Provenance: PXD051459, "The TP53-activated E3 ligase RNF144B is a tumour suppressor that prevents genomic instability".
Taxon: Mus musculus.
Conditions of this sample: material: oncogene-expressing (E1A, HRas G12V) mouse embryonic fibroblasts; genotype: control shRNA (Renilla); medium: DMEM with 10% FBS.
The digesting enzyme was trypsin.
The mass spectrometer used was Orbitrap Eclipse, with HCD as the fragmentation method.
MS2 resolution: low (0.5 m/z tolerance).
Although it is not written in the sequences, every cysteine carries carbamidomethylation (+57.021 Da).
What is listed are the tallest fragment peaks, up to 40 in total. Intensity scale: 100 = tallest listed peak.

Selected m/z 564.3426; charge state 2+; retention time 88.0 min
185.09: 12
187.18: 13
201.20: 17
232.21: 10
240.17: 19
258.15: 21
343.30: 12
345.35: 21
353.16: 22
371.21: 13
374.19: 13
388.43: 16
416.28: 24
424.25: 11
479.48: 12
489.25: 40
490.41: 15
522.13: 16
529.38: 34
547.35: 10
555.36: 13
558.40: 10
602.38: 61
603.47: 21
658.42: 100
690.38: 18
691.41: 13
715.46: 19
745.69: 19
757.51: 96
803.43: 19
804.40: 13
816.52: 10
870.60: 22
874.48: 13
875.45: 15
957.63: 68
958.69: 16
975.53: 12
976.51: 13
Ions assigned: 232.21 y2, 345.35 y3, 416.28 y4, 529.38 y5, 658.42 y6, 757.51 y7, 870.60 y8, 957.63 y9, 479.48 y9^2, 258.15 b3, 371.21 b4, 240.17 b3-18, 353.16 b4-18, 343.30 a4, 555.36 parent-18^2, 958.69 y9 isotope
Peptide call: GLSLVELAIGR, 0.99
PTMs: none
Formula: C50H90N14O15
Monoisotopic mass: 1126.6710 Da
Intensity explained: 54%
Cleavages seen: 8 of 10
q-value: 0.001
Protein match: Dual specificity mitogen-activated protein kinase kinase 2 (Map2k2, Q63932)
Residues: 254-264
Species: Mus musculus
Residues whose order the peaks leave open: G1-L2, G10-R11